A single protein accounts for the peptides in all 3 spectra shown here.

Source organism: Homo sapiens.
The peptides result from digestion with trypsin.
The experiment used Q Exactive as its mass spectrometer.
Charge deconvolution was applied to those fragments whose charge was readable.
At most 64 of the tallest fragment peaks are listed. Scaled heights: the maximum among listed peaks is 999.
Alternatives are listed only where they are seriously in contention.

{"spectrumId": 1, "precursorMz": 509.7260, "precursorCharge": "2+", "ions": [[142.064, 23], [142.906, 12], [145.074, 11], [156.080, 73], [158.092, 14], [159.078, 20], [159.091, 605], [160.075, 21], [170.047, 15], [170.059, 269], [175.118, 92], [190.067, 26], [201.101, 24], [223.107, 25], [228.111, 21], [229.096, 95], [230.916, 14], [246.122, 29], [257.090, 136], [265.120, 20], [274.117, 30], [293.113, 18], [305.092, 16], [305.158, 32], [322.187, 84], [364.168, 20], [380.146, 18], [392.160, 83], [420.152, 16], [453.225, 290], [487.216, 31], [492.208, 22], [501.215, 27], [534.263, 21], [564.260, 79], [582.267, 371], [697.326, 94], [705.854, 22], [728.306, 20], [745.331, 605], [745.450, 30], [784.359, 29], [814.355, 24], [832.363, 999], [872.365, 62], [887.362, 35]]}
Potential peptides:
  WSYEMFR	0.99
Annotated peaks: y1-NH3 (158.092) | immonium W (159.091) | y1 (175.118) | a2 (246.122) | internal YE-CO (265.120) | b2 (274.117) | internal YE (293.113) | y2-NH3 (305.158) | y2 (322.187) | y5-H2O^2 (364.168) | internal SYE (380.146) | y3 (453.225) | parent-NH3^2 (501.215) | y4-H2O (564.260) | y4 (582.267) | y5-NH3 (728.306) | y5 (745.331) | y6-H2O (814.355) | y6 (832.363)

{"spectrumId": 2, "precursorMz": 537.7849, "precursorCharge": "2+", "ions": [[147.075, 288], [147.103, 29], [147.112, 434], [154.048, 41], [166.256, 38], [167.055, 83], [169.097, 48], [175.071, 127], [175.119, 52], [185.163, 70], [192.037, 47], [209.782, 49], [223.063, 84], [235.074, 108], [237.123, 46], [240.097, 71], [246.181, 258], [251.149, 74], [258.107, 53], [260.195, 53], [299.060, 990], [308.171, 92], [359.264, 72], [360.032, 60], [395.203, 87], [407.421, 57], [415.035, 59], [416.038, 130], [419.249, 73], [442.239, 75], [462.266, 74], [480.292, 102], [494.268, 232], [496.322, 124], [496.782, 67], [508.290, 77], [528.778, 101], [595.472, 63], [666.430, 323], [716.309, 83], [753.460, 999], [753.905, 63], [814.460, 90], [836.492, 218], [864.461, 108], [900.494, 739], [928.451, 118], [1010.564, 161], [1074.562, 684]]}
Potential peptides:
  SSM(ox)SGLHLVK	0.99
Annotated peaks: a2 (147.075) | y1 (147.112) | b2 (175.071) | internal SM(ox) (235.074) | y2 (246.181) | internal LH (251.149) | b3-CH4SO (258.107) | internal GLH (308.171) | y3 (359.264) | internal SGLH (395.203) | y8-NH3^2 (442.239) | y9-CH4SO^2 (462.266) | y9^2 (494.268) | y4 (496.322) | parent-H2O^2 (528.778) | y6 (666.430) | y7 (753.460) | y8-CH4SO (836.492) | y8 (900.494) | b9 (928.451) | parent (1074.562)

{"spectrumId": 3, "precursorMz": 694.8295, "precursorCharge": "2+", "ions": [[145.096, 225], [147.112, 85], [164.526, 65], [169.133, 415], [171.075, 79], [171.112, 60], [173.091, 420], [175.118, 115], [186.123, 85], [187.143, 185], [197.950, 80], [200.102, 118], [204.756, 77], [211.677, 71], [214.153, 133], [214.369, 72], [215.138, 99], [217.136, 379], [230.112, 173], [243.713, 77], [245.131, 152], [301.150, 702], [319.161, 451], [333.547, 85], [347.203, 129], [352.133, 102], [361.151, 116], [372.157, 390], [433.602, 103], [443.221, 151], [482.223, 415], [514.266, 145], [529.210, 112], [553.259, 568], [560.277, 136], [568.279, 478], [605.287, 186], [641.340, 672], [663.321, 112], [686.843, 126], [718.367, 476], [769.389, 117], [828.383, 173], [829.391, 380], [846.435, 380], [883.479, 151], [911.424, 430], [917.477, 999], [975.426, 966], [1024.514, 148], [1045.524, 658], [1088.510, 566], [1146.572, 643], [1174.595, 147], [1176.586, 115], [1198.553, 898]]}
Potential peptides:
  TAQIM(ox)FQAYGDK	0.99
Annotated peaks: a2 (145.096) | y1 (147.112) | b2 (173.091) | b3 (301.150) | y3 (319.161) | y4 (482.223) | y5 (553.259) | y7 (828.383) | y8-CH4SO (911.424) | y8 (975.426) | y9 (1088.510) | y10-H2O (1198.553)

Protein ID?
Acetyl-CoA carboxylase 1 (ACACA, Q13085).